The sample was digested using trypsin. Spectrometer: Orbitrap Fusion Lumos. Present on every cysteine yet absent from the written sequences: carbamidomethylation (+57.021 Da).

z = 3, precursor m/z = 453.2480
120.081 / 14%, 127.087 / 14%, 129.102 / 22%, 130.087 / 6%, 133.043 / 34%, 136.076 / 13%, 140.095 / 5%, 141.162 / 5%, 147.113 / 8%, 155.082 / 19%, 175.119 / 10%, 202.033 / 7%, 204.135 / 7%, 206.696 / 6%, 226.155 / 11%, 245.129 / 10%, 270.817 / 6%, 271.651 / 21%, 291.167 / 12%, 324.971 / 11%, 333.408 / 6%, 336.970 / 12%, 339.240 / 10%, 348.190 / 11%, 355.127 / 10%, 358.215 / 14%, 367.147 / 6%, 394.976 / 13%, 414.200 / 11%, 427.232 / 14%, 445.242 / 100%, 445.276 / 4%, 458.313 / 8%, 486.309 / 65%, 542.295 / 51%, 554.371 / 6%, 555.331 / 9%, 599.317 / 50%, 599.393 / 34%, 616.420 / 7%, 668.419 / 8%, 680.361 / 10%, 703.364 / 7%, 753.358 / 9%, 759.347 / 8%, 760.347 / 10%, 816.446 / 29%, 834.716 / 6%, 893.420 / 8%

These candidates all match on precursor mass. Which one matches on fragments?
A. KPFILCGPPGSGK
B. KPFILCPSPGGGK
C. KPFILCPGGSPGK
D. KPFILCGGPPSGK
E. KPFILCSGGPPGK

Chosen: A (KPFILCGPPGSGK). The counts of b and y ions that match are 13 for A, 7 for B, 8 for C, 11 for D and 7 for E.

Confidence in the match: 99%
Peak identities: 120.08 immonium F, 127.09 internal-GP-CO, 129.10 y1-H2O, 130.09 y1-NH3, 133.04 immonium C(cam), 147.11 y1, 155.08 internal-GP, 204.14 y2, 226.16 b2, 245.13 internal-PF, 271.65 y6 2+, 291.17 y3, 348.19 y4, 358.22 internal-PFI, 427.23 y5-H2O, 445.24 y5, 458.31 a4, 486.31 b4, 542.30 y6, 599.32 y7, 599.39 b5, 759.35 y8, 816.45 b7